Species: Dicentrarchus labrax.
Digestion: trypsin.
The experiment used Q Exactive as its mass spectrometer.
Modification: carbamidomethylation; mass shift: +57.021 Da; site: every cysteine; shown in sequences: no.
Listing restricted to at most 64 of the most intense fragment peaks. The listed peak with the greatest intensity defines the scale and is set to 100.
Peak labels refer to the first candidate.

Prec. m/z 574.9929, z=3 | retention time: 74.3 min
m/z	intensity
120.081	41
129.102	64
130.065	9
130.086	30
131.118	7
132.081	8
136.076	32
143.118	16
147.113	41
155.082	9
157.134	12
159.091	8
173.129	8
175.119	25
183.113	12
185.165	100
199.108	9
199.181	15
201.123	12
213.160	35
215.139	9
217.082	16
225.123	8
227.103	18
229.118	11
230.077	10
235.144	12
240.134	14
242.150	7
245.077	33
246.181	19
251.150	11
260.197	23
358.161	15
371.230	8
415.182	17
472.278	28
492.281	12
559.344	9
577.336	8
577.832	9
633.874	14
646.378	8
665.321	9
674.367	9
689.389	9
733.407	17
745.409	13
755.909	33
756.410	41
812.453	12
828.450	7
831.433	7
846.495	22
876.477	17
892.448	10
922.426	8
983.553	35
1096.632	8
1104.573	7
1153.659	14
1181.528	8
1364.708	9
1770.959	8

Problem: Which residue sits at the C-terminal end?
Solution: It is lysine (K).

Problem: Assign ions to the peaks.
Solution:
* 185.165 = a2
* 129.102 = y1-H2O
* 756.410 = y13 2+ isotope
* 147.113 = y1
* 983.553 = y8
* 213.160 = b2
* 755.909 = y13 2+
* 130.086 = y1-NH3
* 260.197 = y2
* 846.495 = y7
* 733.407 = y6
* 415.182 = internal-DELG
* 358.161 = internal-LDE
* 633.874 = y11 2+
* 1153.659 = y10
* 812.453 = y14 2+
* 492.281 = y8 2+
* 689.389 = y12-H2O 2+
* 646.378 = y5
* 577.336 = y10 2+
* 1096.632 = y9
* 371.230 = y3-H2O

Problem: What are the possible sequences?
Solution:
1) VLDELGIHLSKEELK | 99%